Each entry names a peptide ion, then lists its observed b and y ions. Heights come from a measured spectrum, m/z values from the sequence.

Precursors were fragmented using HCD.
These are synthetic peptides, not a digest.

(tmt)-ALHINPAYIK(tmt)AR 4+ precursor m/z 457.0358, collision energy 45
175.119 | 160 y1
246.156 | 30 y2
276.179 | 110 b3^2
301.207 | 849 b1
302.211 | 120 y3^2
358.753 | 30 y4^2
389.742 | 50 b5^2
414.291 | 999 b2
440.284 | 50 y5^2
475.803 | 70 y6^2
524.329 | 130 y7^2
551.350 | 280 b3
581.351 | 20 y8^2
603.414 | 20 y3
716.498 | 30 y4
778.477 | 10 b5
879.561 | 50 y5
950.598 | 40 y6
1047.651 | 20 y7

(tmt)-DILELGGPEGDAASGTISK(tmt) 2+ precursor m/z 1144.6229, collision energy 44
345.197 | 999 b1
376.276 | 160 y1
458.281 | 539 b2
463.308 | 200 y2
571.365 | 400 b3
576.392 | 60 y3
677.440 | 40 y4
700.408 | 500 b4
734.461 | 60 y5
813.492 | 90 b5
821.493 | 70 y6
870.513 | 80 b6
892.530 | 40 y7
927.535 | 70 b7
963.567 | 60 y8
1135.616 | 30 y10
1153.630 | 10 b9
1325.679 | 20 b11

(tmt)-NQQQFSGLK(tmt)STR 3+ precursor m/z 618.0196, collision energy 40
175.119 | 999 y1
276.167 | 143 y2
344.213 | 785 b1
360.732 | 71 y4^2
363.199 | 250 y3
417.274 | 71 y5^2
445.785 | 143 y6^2
472.272 | 820 b2
489.301 | 464 y7^2
562.835 | 178 y8^2
600.330 | 928 b3
626.864 | 143 y9^2
690.893 | 143 y10^2
720.457 | 107 y4
728.389 | 678 b4
745.430 | 178 b9^2
754.923 | 250 y11^2
788.946 | 107 b10^2
839.470 | 642 b11^2
875.457 | 214 b5
890.562 | 285 y6
962.489 | 143 b6
977.594 | 428 y7
1019.511 | 285 b7
1124.662 | 464 y8
1132.595 | 143 b8
1252.721 | 285 y9
1380.780 | 107 y10

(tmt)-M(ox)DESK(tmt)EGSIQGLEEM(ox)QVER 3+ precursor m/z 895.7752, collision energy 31
175.119 | 999 y1
492.233 | 250 b2
597.807 | 500 b6^2
669.834 | 500 b8^2
726.376 | 500 b9^2
790.406 | 500 b10^2
818.916 | 250 b11^2
875.458 | 500 b12^2
939.980 | 500 b13^2
1004.501 | 500 b14^2
1065.565 | 500 b5
1097.547 | 500 y17^2
1106.515 | 250 y9
1234.573 | 500 y10

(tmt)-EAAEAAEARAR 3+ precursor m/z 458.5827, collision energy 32
175.119 | 200 y1
237.151 | 929 y4^2
246.156 | 80 y2
301.672 | 30 y5^2
337.191 | 70 y6^2
359.213 | 110 b1
372.709 | 689 y7^2
402.257 | 40 y3
430.250 | 230 b2
437.230 | 40 y8^2
472.749 | 80 y9^2
473.294 | 140 y4
501.287 | 529 b3
508.268 | 340 y10^2
564.796 | 250 b9^2
600.315 | 190 b10^2
602.337 | 200 y5
630.330 | 999 b4
673.374 | 120 y6
701.367 | 450 b5
744.411 | 90 y7
772.404 | 230 b6
873.454 | 80 y8
901.446 | 270 b7
944.491 | 20 y9
972.484 | 10 b8
1015.528 | 20 y10

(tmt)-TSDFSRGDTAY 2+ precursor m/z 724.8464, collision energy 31
182.081 | 125 y1
253.118 | 83 y2
331.218 | 125 b1
418.250 | 42 b2
462.243 | 166 b6^2
533.277 | 666 b3
548.267 | 999 b8^2
598.791 | 125 b9^2
634.309 | 208 b10^2
680.345 | 125 b4
767.377 | 83 b5
916.416 | 250 y8
1118.475 | 83 y10

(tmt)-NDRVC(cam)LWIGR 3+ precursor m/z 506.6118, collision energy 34
175.119 | 785 y1
232.140 | 178 y2
308.174 | 464 b3^2
344.213 | 143 b1
345.224 | 392 y3
437.724 | 178 b5^2
459.240 | 535 b2
494.266 | 357 b6^2
530.298 | 963 y8^2
531.304 | 999 y4
587.305 | 999 b7^2
587.811 | 714 y9^2
643.847 | 571 b8^2
644.388 | 392 y5
672.358 | 714 b9^2
804.419 | 321 y6
903.487 | 178 y7

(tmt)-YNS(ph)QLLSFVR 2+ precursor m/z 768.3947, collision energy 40
175.119 | 999 y1
274.187 | 130 y2
393.234 | 430 b1
421.256 | 120 y3
507.276 | 290 b2
508.288 | 290 y4
621.372 | 140 y5
734.456 | 120 y6
802.333 | 20 b4
862.515 | 130 y7
915.417 | 70 b5

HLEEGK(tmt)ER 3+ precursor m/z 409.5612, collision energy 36
175.119 | 789 y1
251.150 | 390 b2
359.724 | 250 y4^2
380.193 | 50 b3
424.245 | 260 y5^2
462.261 | 40 b6^2
488.767 | 719 y6^2
526.782 | 40 b7^2
545.309 | 999 y7^2

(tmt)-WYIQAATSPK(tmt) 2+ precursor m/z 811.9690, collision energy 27
376.276 | 130 y1
416.250 | 629 b1
473.328 | 999 y2
560.361 | 380 y3
579.313 | 629 b2
661.408 | 380 y4
692.397 | 579 b3
732.445 | 460 y5
803.482 | 739 y6
820.456 | 440 b4
891.493 | 360 b5
931.541 | 440 y7
962.530 | 280 b6
1044.625 | 290 y8
1063.577 | 230 b7
1150.609 | 260 b8
1207.688 | 380 y9

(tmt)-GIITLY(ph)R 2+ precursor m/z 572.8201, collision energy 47
175.119 | 959 y1
287.192 | 659 b1
400.276 | 999 b2
418.149 | 180 y2
513.360 | 649 b3
531.233 | 100 y3
614.407 | 509 b4
632.280 | 150 y4
727.492 | 60 b5
745.364 | 100 y5
858.448 | 30 y6